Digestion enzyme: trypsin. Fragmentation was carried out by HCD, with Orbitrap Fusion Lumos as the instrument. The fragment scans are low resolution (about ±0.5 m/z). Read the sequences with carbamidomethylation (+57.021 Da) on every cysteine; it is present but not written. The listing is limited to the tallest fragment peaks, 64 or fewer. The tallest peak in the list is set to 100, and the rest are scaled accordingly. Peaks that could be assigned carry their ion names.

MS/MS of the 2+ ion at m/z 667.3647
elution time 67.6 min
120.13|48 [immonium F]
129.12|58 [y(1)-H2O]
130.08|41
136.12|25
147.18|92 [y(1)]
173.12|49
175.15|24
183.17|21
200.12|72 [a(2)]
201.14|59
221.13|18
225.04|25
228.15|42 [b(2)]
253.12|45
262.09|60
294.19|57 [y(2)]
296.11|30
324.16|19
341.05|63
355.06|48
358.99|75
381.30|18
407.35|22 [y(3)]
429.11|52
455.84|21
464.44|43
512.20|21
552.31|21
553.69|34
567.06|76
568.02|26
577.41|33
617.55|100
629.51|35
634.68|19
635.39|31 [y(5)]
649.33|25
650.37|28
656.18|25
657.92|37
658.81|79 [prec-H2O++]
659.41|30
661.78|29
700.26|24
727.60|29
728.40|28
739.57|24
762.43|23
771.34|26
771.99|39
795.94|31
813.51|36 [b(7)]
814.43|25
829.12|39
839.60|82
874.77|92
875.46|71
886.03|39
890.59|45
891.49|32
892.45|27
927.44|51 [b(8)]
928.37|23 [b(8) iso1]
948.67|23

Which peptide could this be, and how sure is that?
NIVDRTNNLFK (confident, 99%)

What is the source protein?
Transcription initiation factor IIB (Gtf2b, P62915), residues 133 to 143.

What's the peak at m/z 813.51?
mz=813.51; ion=b(7); description=the first 7 residues (NIVDRTN), charge 1+

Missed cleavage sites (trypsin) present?
Yes: after R5 (1 in all).